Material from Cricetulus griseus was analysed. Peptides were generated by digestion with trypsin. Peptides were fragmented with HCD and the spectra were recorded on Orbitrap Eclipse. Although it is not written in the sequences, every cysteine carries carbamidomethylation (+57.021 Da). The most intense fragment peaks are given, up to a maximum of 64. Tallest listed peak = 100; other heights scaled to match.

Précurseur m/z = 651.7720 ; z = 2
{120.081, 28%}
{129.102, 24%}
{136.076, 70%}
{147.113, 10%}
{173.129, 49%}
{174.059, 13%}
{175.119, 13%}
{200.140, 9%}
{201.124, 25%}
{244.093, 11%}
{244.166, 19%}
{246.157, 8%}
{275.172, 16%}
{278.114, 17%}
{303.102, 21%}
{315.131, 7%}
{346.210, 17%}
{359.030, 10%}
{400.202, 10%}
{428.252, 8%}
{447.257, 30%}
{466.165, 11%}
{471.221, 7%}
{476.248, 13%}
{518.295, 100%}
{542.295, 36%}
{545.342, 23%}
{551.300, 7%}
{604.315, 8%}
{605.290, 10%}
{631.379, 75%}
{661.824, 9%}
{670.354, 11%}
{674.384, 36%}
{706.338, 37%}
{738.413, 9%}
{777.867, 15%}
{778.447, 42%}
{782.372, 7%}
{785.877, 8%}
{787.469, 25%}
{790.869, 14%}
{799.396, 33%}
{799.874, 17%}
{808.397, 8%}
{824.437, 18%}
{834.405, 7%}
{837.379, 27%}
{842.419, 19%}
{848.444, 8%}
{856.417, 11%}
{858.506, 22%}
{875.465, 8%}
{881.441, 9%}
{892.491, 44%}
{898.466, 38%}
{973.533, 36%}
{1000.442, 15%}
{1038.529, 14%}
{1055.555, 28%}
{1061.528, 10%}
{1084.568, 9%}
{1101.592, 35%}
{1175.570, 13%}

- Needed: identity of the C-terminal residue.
  Arginine (R)

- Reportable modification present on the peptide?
  Yes. Reportable: acetylation on the N-terminus.

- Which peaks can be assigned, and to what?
  136.076: imm(Y) | 174.059: b1 | 175.119: y1 | 303.102: b2 | 466.165: b3 | 476.248: y4 | 605.290: y5 | 706.338: y6 | 837.379: y7 | 1000.442: y8

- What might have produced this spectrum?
    [Acetyl]-MEYMTESVDR, probability 99%
Apparently also in the isolation window: AKDINQEVYNFLATAGAK/3 at m/z 651.68, with 147.113: y1 | 200.140: b2 | 275.172: y3 | 346.210: y4 | 428.252: b4 | 447.257: y5 | 518.295: y6 | 542.295: b5 | 631.379: y7 | 670.354: b6 | 778.447: y8 | 799.396: b7 | 892.491: y9 | 898.466: b8 | 1055.555: y10 | 1061.528: b9 | 1175.570: b10